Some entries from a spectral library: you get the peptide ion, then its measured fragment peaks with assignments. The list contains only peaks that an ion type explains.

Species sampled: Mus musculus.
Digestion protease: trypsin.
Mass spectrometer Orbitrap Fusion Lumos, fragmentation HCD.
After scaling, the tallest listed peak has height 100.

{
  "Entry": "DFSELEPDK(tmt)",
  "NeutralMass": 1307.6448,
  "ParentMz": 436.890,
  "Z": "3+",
  "mass": [120.081, 185.092, 189.087, 199.071, 213.087, 215.139, 217.082, 225.123, 230.170, 235.108, 243.134, 245.092, 263.103, 294.681, 312.155, 330.166, 332.124, 350.135, 376.276, 461.167, 473.292, 479.178, 491.303, 588.355, 699.387],
  "I": [28, 6, 13, 10, 4, 6, 31, 3, 29, 88, 6, 5, 26, 19, 3, 7, 37, 11, 98, 10, 3, 3, 100, 61, 10],
  "annotation": ["imm F", "internal PD-CO", "internal SE-CO", "internal SE-H2O", "internal PD", "internal EL-CO", "internal SE", "internal EL-H2O", "cleaved tag", "a2", "internal EL", "b2-H2O", "b2", "y3²⁺", "internal SEL-H2O", "internal SEL", "b3-H2O", "b3", "y1", "b4-H2O", "y2-H2O", "b4", "y2", "y3", "y4-H2O"]
}
Est. probability: 99%

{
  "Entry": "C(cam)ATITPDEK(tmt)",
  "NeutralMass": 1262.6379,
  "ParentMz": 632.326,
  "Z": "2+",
  "mass": [133.043, 173.092, 187.144, 204.080, 215.139, 230.170, 232.075, 298.176, 315.112, 316.187, 333.123, 359.203, 376.276, 409.727, 428.196, 487.308, 505.318, 603.319, 620.345, 699.387, 717.398, 800.435, 818.445, 931.528, 1032.575],
  "I": [4, 2, 8, 18, 6, 15, 22, 3, 38, 3, 35, 7, 18, 2, 5, 3, 37, 2, 15, 2, 100, 2, 41, 11, 7],
  "annotation": ["a1", "internal AT", "internal TI-CO", "a2", "internal TI", "cleaved tag", "b2", "internal TIT-H2O", "b3-H2O", "internal TIT", "b3", "y4²⁺", "y1", "y5²⁺", "b4-H2O", "y2-H2O", "y2", "y3-NH3", "y3", "y4-H2O", "y4", "y5-H2O", "y5", "y6", "y7"]
}
Est. probability: 99%

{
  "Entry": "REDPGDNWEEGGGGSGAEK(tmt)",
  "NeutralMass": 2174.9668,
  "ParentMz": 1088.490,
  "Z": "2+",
  "mass": [230.170, 269.124, 286.151, 376.276, 384.151, 401.178, 505.319, 633.377, 653.253, 670.279, 777.429, 834.450, 891.475, 948.494, 1077.538, 1079.986, 1206.581, 1228.482, 1506.703, 1775.799],
  "I": [17, 3, 7, 15, 18, 100, 5, 4, 6, 26, 4, 4, 5, 12, 8, 6, 3, 3, 8, 7],
  "annotation": ["cleaved tag", "b2-NH3", "b2", "y1", "b3-NH3", "b3", "y2", "y4", "b6-NH3", "b6", "y6", "y7", "y8", "y9", "y10", "p-NH3²⁺", "y11", "b10", "y13", "y16"]
}
Est. probability: 99%